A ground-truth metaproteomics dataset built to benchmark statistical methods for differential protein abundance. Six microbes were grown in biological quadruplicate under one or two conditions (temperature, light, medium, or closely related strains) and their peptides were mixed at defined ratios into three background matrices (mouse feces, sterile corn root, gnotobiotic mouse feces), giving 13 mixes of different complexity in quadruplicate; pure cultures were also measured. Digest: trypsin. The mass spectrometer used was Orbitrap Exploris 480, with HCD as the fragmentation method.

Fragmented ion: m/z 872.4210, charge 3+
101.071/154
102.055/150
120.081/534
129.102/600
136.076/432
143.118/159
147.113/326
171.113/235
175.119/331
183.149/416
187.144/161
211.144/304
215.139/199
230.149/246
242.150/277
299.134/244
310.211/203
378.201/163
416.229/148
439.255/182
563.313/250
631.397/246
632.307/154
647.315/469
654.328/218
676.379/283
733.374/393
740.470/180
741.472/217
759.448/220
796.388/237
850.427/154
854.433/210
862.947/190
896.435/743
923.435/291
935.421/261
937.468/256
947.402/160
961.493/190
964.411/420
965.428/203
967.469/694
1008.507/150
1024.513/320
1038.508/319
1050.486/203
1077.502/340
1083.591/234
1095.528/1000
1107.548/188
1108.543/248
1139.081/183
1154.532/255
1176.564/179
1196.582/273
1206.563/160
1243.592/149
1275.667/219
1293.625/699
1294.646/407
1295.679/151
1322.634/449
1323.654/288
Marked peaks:
m/z 147.113: y1
m/z 733.374: y6
m/z 896.435: y7
m/z 967.469: y8
m/z 1038.508: y9
m/z 1095.528: y10
m/z 1196.582: y11
m/z 1293.625: y12
m/z 647.315: y12++
m/z 796.388: y15++
m/z 230.149: b2
m/z 416.229: b3
m/z 676.379: b5
m/z 1024.513: b8
m/z 1322.634: b11
m/z 129.102: y1-H2O
m/z 1077.502: y10-H2O
m/z 1294.646: a11
m/z 299.134: int. NSP
m/z 101.071: imm. Q
m/z 102.055: imm. E
m/z 120.081: imm. F
m/z 136.076: imm. Y
Rank 1: TKWFIFNSPSNPTGAAYTQDELK
How sure: fairly high, 90%
Elemental formula: C120H175N29O37 | Theoretical neutral mass: 2614.2704 Da | Explained intensity: 51% | Bonds covered: 12 of 22 | Observed mass: 2614.241 Da | Order not shown by the fragments: T1-K2, F4-I5, F6-S8, P9-N11, T18-L22